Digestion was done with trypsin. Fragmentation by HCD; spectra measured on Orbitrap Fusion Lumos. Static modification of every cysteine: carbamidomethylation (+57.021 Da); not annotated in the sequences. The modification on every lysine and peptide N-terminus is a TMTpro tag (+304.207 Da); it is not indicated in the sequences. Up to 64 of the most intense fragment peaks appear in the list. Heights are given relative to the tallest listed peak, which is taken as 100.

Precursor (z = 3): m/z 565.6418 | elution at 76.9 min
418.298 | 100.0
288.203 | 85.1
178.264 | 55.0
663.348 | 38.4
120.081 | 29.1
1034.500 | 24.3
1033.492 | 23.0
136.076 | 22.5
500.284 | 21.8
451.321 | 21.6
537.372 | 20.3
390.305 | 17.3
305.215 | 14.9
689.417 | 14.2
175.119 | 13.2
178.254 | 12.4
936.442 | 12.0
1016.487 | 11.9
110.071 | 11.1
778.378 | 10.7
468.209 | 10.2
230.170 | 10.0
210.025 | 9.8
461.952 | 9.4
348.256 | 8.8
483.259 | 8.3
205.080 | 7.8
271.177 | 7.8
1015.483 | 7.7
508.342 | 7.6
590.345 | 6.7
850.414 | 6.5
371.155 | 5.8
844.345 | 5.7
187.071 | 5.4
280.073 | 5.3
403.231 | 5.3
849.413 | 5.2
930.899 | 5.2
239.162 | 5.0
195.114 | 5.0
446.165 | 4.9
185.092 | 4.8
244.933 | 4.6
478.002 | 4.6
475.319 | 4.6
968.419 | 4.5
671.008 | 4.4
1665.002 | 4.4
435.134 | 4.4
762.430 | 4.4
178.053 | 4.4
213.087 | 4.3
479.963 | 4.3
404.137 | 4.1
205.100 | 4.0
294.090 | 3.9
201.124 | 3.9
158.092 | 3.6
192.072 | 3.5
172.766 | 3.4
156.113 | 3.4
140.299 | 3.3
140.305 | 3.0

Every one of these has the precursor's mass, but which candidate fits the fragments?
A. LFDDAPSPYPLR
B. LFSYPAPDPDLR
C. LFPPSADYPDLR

LFPPSADYPDLR, candidate C.

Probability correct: 0.99
Assignments: 120.081: immonium F | 136.076: immonium Y | 158.092: y1-NH3 | 175.119: y1 | 185.092: int. PS | 187.071: int. AD | 195.114: int. PP | 213.087: int. PD | 271.177: y2-NH3 | 288.203: y2 | 305.215: cleaved tag | 371.155: int. PSAD | 390.305: a1 | 403.231: y3 | 418.298: b1 | 468.209: int. PPSAD | 483.259: y4-NH3 | 500.284: y4 | 537.372: a2 | 663.348: y5 | 778.378: y6 | 849.413: y7 | 936.442: y8 | 1015.483: y9-H2O | 1033.492: y9 | 1034.500: y9 iso1